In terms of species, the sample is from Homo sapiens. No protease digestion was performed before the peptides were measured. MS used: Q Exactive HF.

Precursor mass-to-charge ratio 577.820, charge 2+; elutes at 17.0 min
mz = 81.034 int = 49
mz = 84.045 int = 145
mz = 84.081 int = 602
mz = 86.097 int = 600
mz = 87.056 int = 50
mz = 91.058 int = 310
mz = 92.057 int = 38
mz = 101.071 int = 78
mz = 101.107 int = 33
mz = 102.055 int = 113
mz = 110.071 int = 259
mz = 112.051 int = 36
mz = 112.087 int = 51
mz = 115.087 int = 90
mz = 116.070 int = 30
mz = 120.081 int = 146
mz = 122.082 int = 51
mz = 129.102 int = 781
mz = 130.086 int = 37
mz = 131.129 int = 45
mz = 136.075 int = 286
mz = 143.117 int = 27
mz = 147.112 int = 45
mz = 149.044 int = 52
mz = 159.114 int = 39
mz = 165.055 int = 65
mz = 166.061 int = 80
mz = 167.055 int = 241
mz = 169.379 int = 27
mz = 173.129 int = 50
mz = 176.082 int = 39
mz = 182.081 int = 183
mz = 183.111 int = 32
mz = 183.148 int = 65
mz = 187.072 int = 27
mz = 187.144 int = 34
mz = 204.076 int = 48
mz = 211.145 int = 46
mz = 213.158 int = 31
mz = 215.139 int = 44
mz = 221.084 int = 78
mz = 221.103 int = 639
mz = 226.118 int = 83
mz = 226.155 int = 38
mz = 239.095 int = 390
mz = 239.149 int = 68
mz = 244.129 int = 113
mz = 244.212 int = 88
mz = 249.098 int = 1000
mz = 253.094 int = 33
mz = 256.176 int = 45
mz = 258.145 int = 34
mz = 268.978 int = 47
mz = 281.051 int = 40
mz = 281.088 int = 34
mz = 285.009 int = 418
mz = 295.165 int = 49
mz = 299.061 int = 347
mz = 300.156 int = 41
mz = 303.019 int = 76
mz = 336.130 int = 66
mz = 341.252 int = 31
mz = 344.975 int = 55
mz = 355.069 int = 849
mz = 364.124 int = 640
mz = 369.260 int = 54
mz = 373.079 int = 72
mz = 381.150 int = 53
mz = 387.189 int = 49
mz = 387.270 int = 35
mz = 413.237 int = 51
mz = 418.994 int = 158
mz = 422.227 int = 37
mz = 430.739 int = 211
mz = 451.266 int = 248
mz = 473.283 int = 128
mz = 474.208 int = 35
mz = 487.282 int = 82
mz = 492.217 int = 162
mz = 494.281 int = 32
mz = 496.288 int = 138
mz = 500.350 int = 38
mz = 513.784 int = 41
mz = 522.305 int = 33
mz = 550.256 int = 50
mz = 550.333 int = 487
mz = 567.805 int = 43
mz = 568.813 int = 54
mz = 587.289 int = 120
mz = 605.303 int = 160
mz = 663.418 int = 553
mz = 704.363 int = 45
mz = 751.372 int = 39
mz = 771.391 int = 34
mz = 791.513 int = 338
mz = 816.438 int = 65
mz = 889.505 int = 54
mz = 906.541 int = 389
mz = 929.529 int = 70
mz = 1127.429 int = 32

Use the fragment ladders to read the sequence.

The precursor appears at m/z 577.820 with charge 2+; its neutral mass is 1153.625 Da.

y series from the C-terminal end, starting value H2O + H+ (19.018):
y1 182.081: +163.063 = Y
y2 295.165: +113.084 = L/I
y3 451.266: +156.101 = R
y4 550.333: +99.067 = V
y5 663.418: +113.085 = L/I
y6 791.513: +128.095 = K
y7 906.541: +115.028 = D
Gap between the last y ion and the whole peptide (MH+): 248.09 = a gap, perhaps M(+15.99) + T

b series, N-terminal residue first, counted from a proton (1.007):
b2 249.098: +248.091 = a gap, perhaps M(+15.99) + T
b3 364.124: +115.026 = D
b4 492.217: +128.093 = K
b5 605.303: +113.086 = L/I

Together the steps give (248.091 Da)DKLVRLY, with each open stretch written as its mass. Each L may be isoleucine.

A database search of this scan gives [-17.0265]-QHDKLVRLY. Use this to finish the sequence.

Gap 248.091 -> [-17.0265]-QH (248.091)
Whole peptide: calculated 1153.624 Da, measured 1153.625.

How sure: secure, 99%
Fragment ions: 249.098 (b2); 364.124 (b3); 221.103 (a2); 84.081 (Imm-K-NH3); 86.097 (Imm-L/I); 663.418 (y5); 550.333 (y4); 906.541 (y7); 791.513 (y6); 136.075 (Imm-Y); 110.071 (Imm-H); 451.266 (y3); 430.739 (b7++); 182.081 (y1); 492.217 (b4); 605.303 (b5); 84.045 (a1); 587.289 (b5-H2O); 244.129 (DK internal); 487.282 (b8++); 101.071 (Imm-Q); 336.130 (a3); 568.813 (parent-H2O++); 369.260 (LVR internal); 889.505 (y7-NH3); 112.087 (Imm-R-NH3); 295.165 (y2); 256.176 (VR internal); 513.784 (y8-NH3++); 422.227 (b7-NH3++); 474.208 (b4-H2O); 253.094 (HD internal); 522.305 (y8++); 101.107 (Imm-K); 213.158 (LV internal); 341.252 (KLV internal)